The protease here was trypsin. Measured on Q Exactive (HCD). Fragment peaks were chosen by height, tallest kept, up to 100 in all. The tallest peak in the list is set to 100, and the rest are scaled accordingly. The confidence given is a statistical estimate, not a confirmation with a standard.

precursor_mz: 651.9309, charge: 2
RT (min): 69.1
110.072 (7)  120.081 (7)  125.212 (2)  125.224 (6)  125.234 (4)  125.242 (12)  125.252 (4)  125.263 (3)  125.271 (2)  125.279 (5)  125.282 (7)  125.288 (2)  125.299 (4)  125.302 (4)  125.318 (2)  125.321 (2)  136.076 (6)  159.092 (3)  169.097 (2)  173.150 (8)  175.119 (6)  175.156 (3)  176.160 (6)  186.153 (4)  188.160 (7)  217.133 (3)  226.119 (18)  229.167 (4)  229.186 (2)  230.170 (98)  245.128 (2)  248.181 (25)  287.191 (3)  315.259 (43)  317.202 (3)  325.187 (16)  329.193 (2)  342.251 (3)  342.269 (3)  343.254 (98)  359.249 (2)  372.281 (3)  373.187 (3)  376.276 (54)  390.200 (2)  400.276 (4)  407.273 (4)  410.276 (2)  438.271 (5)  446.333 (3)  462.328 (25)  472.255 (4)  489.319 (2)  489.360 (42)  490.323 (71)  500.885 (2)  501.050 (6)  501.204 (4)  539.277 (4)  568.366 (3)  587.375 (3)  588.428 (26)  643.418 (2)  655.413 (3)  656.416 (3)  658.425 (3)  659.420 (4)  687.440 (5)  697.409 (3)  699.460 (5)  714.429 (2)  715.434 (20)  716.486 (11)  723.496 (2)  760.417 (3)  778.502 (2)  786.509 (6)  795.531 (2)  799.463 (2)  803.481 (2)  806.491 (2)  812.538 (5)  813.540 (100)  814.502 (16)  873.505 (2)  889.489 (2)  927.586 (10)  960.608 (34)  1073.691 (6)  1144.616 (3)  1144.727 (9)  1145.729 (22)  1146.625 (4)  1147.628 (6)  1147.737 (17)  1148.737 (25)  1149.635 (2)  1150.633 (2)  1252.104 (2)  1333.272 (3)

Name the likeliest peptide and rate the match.
[TMT6plex]-LFPQVIK[TMT6plex] [high, 99%]

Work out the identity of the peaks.
376.276 (y1), 489.360 (y2), 588.428 (y3), 716.486 (y4), 813.540 (y5), 407.273 (y5++), 960.608 (y6), 343.254 (b1), 490.323 (b2), 587.375 (b3), 715.434 (b4), 814.502 (b5), 927.586 (b6), 359.249 (y1-NH3), 699.460 (y4-NH3), 315.259 (a1), 462.328 (a2), 687.440 (a4), 786.509 (a5), 643.418 (prec-NH3++), 217.133 (int(FP-CO)), 226.119 (int(PQ)), 245.128 (int(FP)), 325.187 (int(PQV)), 373.187 (int(FPQ)), 438.271 (int(PQVI)), 472.255 (int(FPQV)), 120.081 (imm(F)), 230.170 (tag ion)

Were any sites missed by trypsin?
There are none.

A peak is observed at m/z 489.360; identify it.
That peak, m/z 489.360, is y2: the last 2 residues (IK), charge 1+.